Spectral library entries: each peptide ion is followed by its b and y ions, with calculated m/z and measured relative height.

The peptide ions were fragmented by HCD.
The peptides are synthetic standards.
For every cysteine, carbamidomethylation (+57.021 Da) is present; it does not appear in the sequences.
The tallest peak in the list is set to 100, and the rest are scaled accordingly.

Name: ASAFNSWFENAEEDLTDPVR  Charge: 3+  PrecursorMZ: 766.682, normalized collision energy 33
159.08  4 [b2+]
175.12  18 [y1+]
186.12  2 [y3++]
230.11  5 [b3+]
371.24  100 [y3+]
377.18  3 [b4+]
486.27  18 [y4+]
491.22  2 [b5+]
587.31  52 [y5+]
700.40  21 [y6+]
764.34  3 [b7+]
815.43  34 [y7+]
911.40  2 [b8+]
944.47  38 [y8+]
1040.45  4 [b9+]
1073.51  30 [y9+]
1144.55  11 [y10+]
1154.49  2 [b10+]
1225.53  4 [b11+]
1258.59  9 [y11+]

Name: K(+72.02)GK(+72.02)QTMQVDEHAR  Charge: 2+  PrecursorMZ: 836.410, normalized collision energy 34
175.12  50 [y1+]
246.16  22 [y2+]
258.14  47 [b2+]
383.21  33 [y3+]
458.26  100 [b3+]
512.26  61 [y4+]
586.32  14 [b4+]
627.28  40 [y5+]
726.35  34 [y6+]
818.41  9 [b6+]
854.41  36 [y7+]
985.45  58 [y8+]
1086.50  84 [y9+]
1214.56  47 [y10+]
1414.67  11 [y11+]
1471.70  16 [y12+]

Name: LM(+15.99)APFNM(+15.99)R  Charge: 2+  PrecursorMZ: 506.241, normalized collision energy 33
175.12  74 [y1+]
261.13  78 [b2+]
332.16  18 [b3+]
340.66  26 [y5++]
376.18  6 [y6++]
436.20  6 [y3+]
583.27  14 [y4+]
680.32  88 [y5+]
751.36  100 [y6+]
898.39  6 [y7+]

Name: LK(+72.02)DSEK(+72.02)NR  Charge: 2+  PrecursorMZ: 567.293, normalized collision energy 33
175.12  5 [y1+]
289.16  6 [y2+]
314.21  14 [b2+]
489.28  8 [y3+]
510.75  11 [y7++]
618.32  7 [y4+]
705.35  34 [y5+]
820.38  100 [y6+]
1020.50  23 [y7+]

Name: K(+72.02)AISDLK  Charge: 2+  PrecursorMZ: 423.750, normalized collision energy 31
147.11  62 [y1+]
260.20  100 [y2+]
272.16  69 [b2+]
375.22  10 [y3+]
385.24  46 [b3+]
462.26  36 [y4+]
472.28  11 [b4+]
575.34  76 [y5+]
587.30  31 [b5+]
646.38  55 [y6+]
700.39  4 [b6+]

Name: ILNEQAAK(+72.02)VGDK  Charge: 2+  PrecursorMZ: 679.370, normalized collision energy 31
147.11  87 [y1+]
227.18  100 [b2+]
262.14  38 [y2+]
319.16  34 [y3+]
341.22  18 [b3+]
418.23  28 [y4+]
470.26  20 [b4+]
598.32  12 [b5+]
618.35  31 [y5+]
689.38  42 [y6+]
760.42  53 [y7+]
888.48  30 [y8+]
1017.52  16 [y9+]
1131.56  51 [y10+]
1244.65  9 [y11+]

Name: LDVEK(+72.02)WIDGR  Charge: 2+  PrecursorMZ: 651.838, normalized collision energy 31
175.12  100 [y1+]
229.12  76 [b2+]
232.14  57 [y2+]
329.18  58 [b5++]
347.17  27 [y3+]
457.23  11 [b4+]
460.25  53 [y4+]
646.33  80 [y5+]
657.35  20 [b5+]
846.45  49 [y6+]
956.51  5 [b7+]
975.49  46 [y7+]
1074.56  16 [y8+]
1189.58  38 [y9+]

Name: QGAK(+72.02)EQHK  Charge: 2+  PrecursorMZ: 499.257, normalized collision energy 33
147.11  5 [y1+]
186.09  93 [b2+]
257.12  5 [b3+]
541.27  100 [y4+]
714.34  23 [b6+]
741.39  63 [y5+]
812.43  12 [y6+]

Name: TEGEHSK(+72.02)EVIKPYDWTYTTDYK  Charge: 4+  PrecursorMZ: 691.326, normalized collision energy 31
147.11  29 [y1+]
231.10  48 [b2+]
277.61  2 [b5++]
281.13  1 [b7+++]
288.12  6 [b3+]
310.18  100 [y2+]
314.15  3 [y5++]
395.68  13 [y6++]
425.20  20 [y3+]
446.21  6 [y7++]
485.71  7 [b8++]
524.26  1 [b13+++]
526.25  48 [y4+]
535.24  9 [b9++]
539.25  8 [y8++]
554.22  13 [b5+]
591.79  1 [b10++]
627.30  73 [y5+]
641.25  8 [b6+]
655.83  7 [b11++]
658.31  8 [b16+++]
704.36  9 [b12++]
726.82  21 [y11++]
782.71  4 [y18+++]
785.89  3 [b13++]
790.36  67 [y6+]
790.87  11 [y12++]
841.37  9 [b7+]
843.40  38 [b14++]
844.74  18 [y20+++]
847.41  6 [y13++]
872.73  2 [b21+++]
887.75  2 [y21+++]
891.41  39 [y7+]
936.44  6 [b15++]
970.41  16 [b8+]
986.97  6 [b16++]
1061.52  2 [y16++]
1069.48  38 [b9+]
1077.49  6 [y8+]
1105.04  4 [y17++]
1182.56  44 [b10+]
1192.52  6 [y9+]
1227.06  1 [b20++]
1310.66  9 [b11+]
1355.58  1 [y10+]
1452.63  11 [y11+]
1570.77  1 [b13+]
1580.73  3 [y12+]

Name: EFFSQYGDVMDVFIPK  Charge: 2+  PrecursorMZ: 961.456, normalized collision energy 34
147.11  18 [y1+]
244.17  100 [y2+]
277.12  56 [b2+]
357.25  16 [y3+]
424.19  10 [b3+]
504.32  9 [y4+]
511.22  3 [b4+]
603.39  8 [y5+]
639.28  2 [b5+]
718.41  5 [y6+]
802.34  2 [b6+]
849.45  5 [y7+]
948.52  6 [y8+]
1063.55  4 [y9+]
1073.46  2 [b9+]
1120.57  15 [y10+]
1283.63  13 [y11+]
1498.72  6 [y13+]

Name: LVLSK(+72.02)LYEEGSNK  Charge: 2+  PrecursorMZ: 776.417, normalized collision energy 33
147.11  42 [y1+]
213.16  100 [b2+]
261.16  15 [y2+]
326.24  10 [b3+]
348.19  12 [y3+]
405.21  34 [y4+]
413.28  5 [b4+]
534.25  26 [y5+]
663.29  26 [y6+]
826.36  40 [y7+]
939.44  24 [y8+]
1139.56  6 [y9+]
1226.59  6 [y10+]

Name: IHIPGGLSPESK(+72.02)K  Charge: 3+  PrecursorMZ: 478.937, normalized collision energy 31
147.11  39 [y1+]
251.15  48 [b2+]
288.17  3 [b6++]
330.68  100 [y5++]
344.71  1 [b7++]
347.23  16 [y2+]
364.23  50 [b3+]
374.20  10 [y6++]
388.23  7 [b8++]
434.26  17 [y3+]
459.25  1 [y8++]
518.31  1 [b5+]
536.29  1 [y10++]
563.30  18 [y4+]
575.33  38 [b6+]
644.85  1 [b12++]
660.36  67 [y5+]
661.36  19 [y12++]
688.41  21 [b7+]
747.39  9 [y6+]
775.45  6 [b8+]
974.52  1 [y9+]
1001.54  1 [b10+]

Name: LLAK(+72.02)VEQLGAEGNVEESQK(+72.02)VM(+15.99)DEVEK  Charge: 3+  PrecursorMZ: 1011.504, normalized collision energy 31
147.11  55 [y1+]
227.18  13 [b2+]
276.16  41 [y2+]
298.21  3 [b3+]
375.22  29 [y3+]
433.20  5 [y7++]
498.33  24 [b4+]
512.81  7 [b9++]
597.29  45 [y9++]
597.40  58 [b5+]
619.29  44 [y5+]
640.81  17 [y10++]
698.38  2 [b13++]
747.91  18 [b14++]
766.33  87 [y6+]
854.50  14 [b7+]
865.40  42 [y7+]
920.47  19 [b17++]
967.58  100 [b8+]
969.44  70 [y16++]
1004.95  27 [y17++]
1024.60  12 [b9+]
1065.51  27 [y8+]
1084.56  4 [b19++]
1090.01  7 [y19++]
1193.57  18 [y9+]
1207.61  3 [b21++]
1224.68  18 [b11+]
1280.60  37 [y10+]
1281.70  9 [b12+]
1395.75  3 [b13+]
1409.65  24 [y11+]
1637.76  3 [y13+]

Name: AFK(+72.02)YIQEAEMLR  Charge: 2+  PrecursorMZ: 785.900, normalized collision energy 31
175.12  61 [y1+]
219.11  16 [b2+]
288.20  21 [y2+]
419.23  100 [b3+]
495.26  10 [y8++]
548.29  7 [y4+]
582.29  11 [b4+]
619.32  25 [y5+]
642.30  4 [b10++]
676.85  16 [y10++]
695.38  18 [b5+]
748.37  40 [y6+]
989.51  83 [y8+]
1152.56  87 [b9+]
1152.57  87 [y9+]
1352.69  21 [y10+]